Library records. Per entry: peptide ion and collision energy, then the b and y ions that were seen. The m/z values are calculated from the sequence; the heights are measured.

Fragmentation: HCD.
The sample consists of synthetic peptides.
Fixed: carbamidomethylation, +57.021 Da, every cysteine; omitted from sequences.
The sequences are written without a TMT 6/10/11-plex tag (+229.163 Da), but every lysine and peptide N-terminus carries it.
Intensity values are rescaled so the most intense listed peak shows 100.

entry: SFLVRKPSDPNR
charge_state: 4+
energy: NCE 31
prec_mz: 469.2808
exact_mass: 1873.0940
productMz: [175.1190, 343.1668, 386.2146, 397.2656, 416.7657, 464.2707, 496.9695, 567.3347, 577.3547, 676.4232]
rel_int: [8, 1, 46, 3, 2, 4, 100, 6, 5, 1]
assignment: ["y1+", "y6++", "y3+", "b6+++", "b5++", "b2+", "b9+++", "b11+++", "b3+", "b4+"]

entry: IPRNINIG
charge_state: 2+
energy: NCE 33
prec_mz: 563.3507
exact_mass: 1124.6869
productMz: [189.1234, 303.1663, 343.2543, 355.7292, 412.2712, 469.2927, 525.8347, 596.4081, 710.4510, 783.4471, 823.5352, 937.5781]
rel_int: [12, 2, 100, 13, 7, 59, 42, 1, 1, 67, 2, 7]
assignment: ["y2+", "y3+", "b1+", "b4++", "b5++", "b6++", "b7++", "b3+", "b4+", "y7+", "b5+", "b6+"]

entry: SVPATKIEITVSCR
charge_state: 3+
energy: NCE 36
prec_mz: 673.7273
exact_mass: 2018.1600
productMz: [175.1190, 317.2022, 416.2707, 422.1816, 521.2501, 521.8367, 578.3787, 584.3605, 622.2977, 642.9000, 667.8868, 699.4421, 718.4106, 735.3818, 749.9659, 799.5001, 802.4556, 843.0161, 851.9898, 864.4244, 923.0314, 977.5084]
rel_int: [54, 50, 58, 8, 4, 31, 23, 4, 12, 38, 8, 23, 12, 23, 27, 15, 100, 12, 15, 19, 23, 19]
assignment: ["y1+", "b1+", "b2+", "y3+", "y4+", "b6++", "b7++", "b4+", "y5+", "b8++", "y9++", "b9++", "y10++", "y6+", "b10++", "b11++", "y12++", "b12++", "y13++", "y7+", "b13++", "y8+"]

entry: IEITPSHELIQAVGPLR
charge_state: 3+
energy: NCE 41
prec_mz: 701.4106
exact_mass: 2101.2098
productMz: [175.1190, 271.1765, 343.2543, 385.2558, 427.2664, 442.2773, 472.2969, 504.2898, 541.3456, 568.8111, 585.3809, 612.3828, 616.8591, 625.3531, 681.8951, 686.4286, 740.4413, 745.9244, 783.4814, 853.5254, 870.5134, 966.6095, 1007.5723, 1095.6521, 1136.6149, 1232.7109, 1319.7430, 1416.7958]
rel_int: [34, 5, 25, 8, 1, 27, 84, 34, 19, 76, 64, 35, 2, 18, 3, 100, 54, 2, 5, 57, 83, 44, 2, 28, 1, 4, 3, 4]
assignment: ["y1+", "y5++", "b1+", "y3+", "y8++", "y4+", "b2+", "b7++", "y5+", "b8++", "b3+", "y6+", "y11++", "b9++", "b10++", "b4+", "y7+", "b11++", "b5+", "y8+", "b6+", "y9+", "b7+", "y10+", "b8+", "y11+", "y12+", "y13+"]

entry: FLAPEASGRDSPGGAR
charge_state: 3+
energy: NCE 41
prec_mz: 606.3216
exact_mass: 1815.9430
productMz: [175.1190, 229.1295, 246.1561, 303.1775, 360.1990, 377.2386, 408.2096, 436.7203, 457.2518, 480.2363, 490.3227, 515.7549, 544.2838, 561.3598, 579.8271, 628.8026, 637.3406, 658.4125, 659.3107, 664.3211, 680.8566, 720.8631, 757.8937, 786.4044, 787.4551, 815.4119, 821.9230, 858.4922, 945.5243, 1002.5458, 1256.5978, 1457.7587]
rel_int: [49, 9, 2, 3, 7, 50, 2, 3, 30, 3, 57, 33, 70, 100, 3, 20, 10, 2, 18, 15, 5, 14, 4, 9, 22, 1, 6, 5, 2, 1, 4, 2]
assignment: ["y1+", "y5++", "y2+", "y3+", "y4+", "b1+", "y8++", "y9++", "y5+", "y10++", "b2+", "y11++", "y6+", "b3+", "b9++", "y13++", "b10++", "b4+", "y7+", "y14++", "b11++", "y15++", "b13++", "b14++", "b5+", "y8+", "b15++", "b6+", "b7+", "b8+", "y13+", "b12+"]

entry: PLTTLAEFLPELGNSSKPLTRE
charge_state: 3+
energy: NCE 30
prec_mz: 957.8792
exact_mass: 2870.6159
productMz: [304.1616, 440.3070, 541.3547, 573.8376, 615.3461, 630.8591, 642.4024, 659.3698, 715.9119, 755.4865, 826.5236, 828.9595, 885.5016, 955.5662, 1023.5571, 1059.0757, 1102.6345, 1115.6177, 1129.1459, 1166.1415, 1215.7186, 1234.2142, 1260.7109, 1317.7324, 1441.8140, 1656.9119]
rel_int: [4, 22, 15, 14, 28, 8, 12, 12, 42, 24, 25, 100, 15, 72, 18, 26, 61, 20, 30, 21, 53, 7, 11, 26, 8, 36]
assignment: ["y2+", "b2+", "b3+", "y8++", "y5+", "y9++", "b4+", "y10++", "y11++", "b5+", "b6+", "y13++", "y14++", "b7+", "y16++", "y17++", "b8+", "y18++", "b17++", "y19++", "b9+", "b19++", "y9+", "y10+", "b11+", "y13+"]

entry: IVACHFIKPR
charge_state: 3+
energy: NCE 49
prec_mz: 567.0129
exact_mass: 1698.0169
productMz: [175.1190, 272.1717, 315.2184, 343.2543, 371.7605, 405.7283, 442.3227, 445.2947, 479.2625, 513.3598, 513.8242, 593.8395, 629.4296, 673.3904, 742.5137, 810.4493, 889.5821, 957.5178, 1026.6410, 1186.6716, 1257.7087, 1356.7772]
rel_int: [48, 54, 3, 100, 3, 15, 90, 4, 3, 95, 4, 4, 13, 78, 19, 12, 22, 6, 11, 6, 6, 4]
assignment: ["y1+", "y2+", "y3++", "b1+", "y4++", "b5++", "b2+", "y5++", "b6++", "b3+", "y6++", "y7++", "y3+", "b4+", "y4+", "b5+", "y5+", "b6+", "y6+", "y7+", "y8+", "y9+"]

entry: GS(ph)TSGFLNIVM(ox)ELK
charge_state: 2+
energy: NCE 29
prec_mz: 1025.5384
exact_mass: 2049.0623
productMz: [287.1917, 376.2757, 454.1900, 489.3598, 555.2377, 618.4024, 642.2697, 699.2912, 765.4378, 846.3596, 864.5062, 959.4437, 1073.4866, 1091.6332, 1186.5707, 1204.7173, 1285.6390, 1351.7856, 1408.8071, 1495.8391, 1596.8868, 1674.8011]
rel_int: [16, 100, 47, 55, 6, 29, 16, 10, 30, 26, 25, 32, 24, 17, 15, 16, 18, 9, 8, 7, 13, 6]
assignment: ["b1+", "y1+", "b2+", "y2+", "b3+", "y3+", "b4+", "b5+", "y4+", "b6+", "y5+", "b7+", "b8+", "y7+", "b9+", "y8+", "b10+", "y9+", "y10+", "y11+", "y12+", "b13+"]

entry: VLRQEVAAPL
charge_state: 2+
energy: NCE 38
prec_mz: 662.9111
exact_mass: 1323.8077
productMz: [229.1547, 300.1918, 329.2386, 428.2661, 442.3227, 477.8003, 513.3189, 548.8375, 597.3638, 598.4238, 855.5250, 954.5934, 996.5837, 1025.6305, 1096.6676]
rel_int: [100, 6, 5, 23, 3, 17, 46, 37, 5, 2, 5, 4, 2, 11, 17]
assignment: ["y2+", "y3+", "b1+", "b5++", "b2+", "b6++", "b7++", "b8++", "b9++", "b3+", "b5+", "b6+", "y9+", "b7+", "b8+"]

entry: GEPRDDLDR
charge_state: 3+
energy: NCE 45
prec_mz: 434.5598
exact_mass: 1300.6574
productMz: [175.1190, 287.1917, 290.1459, 335.1977, 392.7112, 403.2299, 416.2343, 443.7225, 450.2246, 518.2569, 633.2839]
rel_int: [100, 33, 8, 2, 4, 19, 42, 9, 13, 12, 10]
assignment: ["y1+", "b1+", "y2+", "b4++", "b5++", "y3+", "b2+", "y7++", "b6++", "y4+", "y5+"]